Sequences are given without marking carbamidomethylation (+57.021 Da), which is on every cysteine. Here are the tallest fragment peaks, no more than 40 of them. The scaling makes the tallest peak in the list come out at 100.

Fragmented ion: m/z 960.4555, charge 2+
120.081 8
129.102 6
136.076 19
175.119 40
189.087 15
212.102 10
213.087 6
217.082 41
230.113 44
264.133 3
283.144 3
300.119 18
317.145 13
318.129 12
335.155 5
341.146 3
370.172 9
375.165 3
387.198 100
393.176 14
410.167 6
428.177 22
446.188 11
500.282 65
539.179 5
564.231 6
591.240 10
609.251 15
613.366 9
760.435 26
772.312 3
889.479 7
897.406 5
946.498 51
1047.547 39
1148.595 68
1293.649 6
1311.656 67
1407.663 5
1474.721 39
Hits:
  SETQYYTTGEFILPDR | 99%
Mods: none
Elemental formula: C86H126N20O30
Precursor mass error: +0.8 ppm
Explained intensity: 93%
Backbone bonds with an ion: 13 of 15
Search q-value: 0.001
Protein: Dolichyl-diphosphooligosaccharide--protein glycosyltransferase subunit WBP1 (WBP1, P33767)
Taxon: Saccharomyces cerevisiae
Specificity: one end was not made by the enzyme
Residues whose order the peaks leave open: S1-E2, P14-D15
Annotation:
175.119	y1
387.198	y3
500.282	y4
613.366	y5
760.435	y6
889.479	y7
946.498	y8
1047.547	y9
1148.595	y10
1311.656	y11
1474.721	y12
217.082	b2
318.129	b3
446.188	b4
609.251	b5
772.312	b6
370.172	y3-NH3
1293.649	y11-H2O
300.119	b3-H2O
428.177	b4-H2O
591.240	b5-H2O
189.087	a2
212.102	internal-TQ-H2O
213.087	internal-PD
230.113	internal-TQ
375.165	internal-TQY-H2O
393.176	internal-TQY
120.081	F immonium
136.076	Y immonium

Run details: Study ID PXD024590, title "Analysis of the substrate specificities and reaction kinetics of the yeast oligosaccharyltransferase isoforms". Species of origin: Saccharomyces cerevisiae. Sample details: strain: BY4742 derivative; material: purified oligosaccharyltransferase complex; genotype: OST3 complex only (ost6 deletion, OST3 overexpression, OST4-1D4 tag); extract: tryptic peptides, EndoH deglycosylated. Enzymatic digestion was performed using trypsin. Mass spectrometer Q Exactive, fragmentation HCD.